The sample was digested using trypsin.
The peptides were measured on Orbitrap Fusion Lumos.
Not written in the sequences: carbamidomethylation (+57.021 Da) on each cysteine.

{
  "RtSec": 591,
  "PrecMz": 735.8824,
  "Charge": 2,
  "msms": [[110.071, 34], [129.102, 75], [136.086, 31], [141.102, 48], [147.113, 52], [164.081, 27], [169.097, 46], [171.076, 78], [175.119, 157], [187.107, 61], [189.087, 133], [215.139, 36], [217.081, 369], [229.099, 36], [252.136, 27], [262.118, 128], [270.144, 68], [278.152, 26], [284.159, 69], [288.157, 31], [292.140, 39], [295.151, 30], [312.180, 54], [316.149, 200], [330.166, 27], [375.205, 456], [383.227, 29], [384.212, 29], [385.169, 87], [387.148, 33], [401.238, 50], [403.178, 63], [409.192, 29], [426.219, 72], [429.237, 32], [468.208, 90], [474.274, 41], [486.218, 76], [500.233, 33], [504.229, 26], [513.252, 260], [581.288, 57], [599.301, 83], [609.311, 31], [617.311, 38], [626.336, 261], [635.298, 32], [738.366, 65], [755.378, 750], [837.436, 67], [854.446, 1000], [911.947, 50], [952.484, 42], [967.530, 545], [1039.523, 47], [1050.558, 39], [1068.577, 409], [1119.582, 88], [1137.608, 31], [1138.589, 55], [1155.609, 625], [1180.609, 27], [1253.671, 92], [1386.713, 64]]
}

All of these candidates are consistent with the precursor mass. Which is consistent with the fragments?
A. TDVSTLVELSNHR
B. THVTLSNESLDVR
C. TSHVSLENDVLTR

A; TDVSTLVELSNHR.

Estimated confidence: 99%
Peak assignments: imm. H 110.071; int VS-H2O 169.097; y1 175.119; int VS 187.107; a2 189.087; int TL 215.139; b2 217.081; a3 288.157; y2-NH3 295.151; y2 312.180; b3 316.149; int ELS 330.166; b4-H2O 385.169; int VSTL 401.238; b4 403.178; y3-NH3 409.192; y3 426.219; int VELS 429.237; b5-H2O 486.218; b5 504.229; y4 513.252; b6-H2O 599.301; y5-NH3 609.311; b6 617.311; y5 626.336; y6 755.378; y7 854.446; y8 967.530; y9-H2O 1050.558; y9 1068.577; y10-H2O 1137.608; y10-NH3 1138.589; y10 1155.609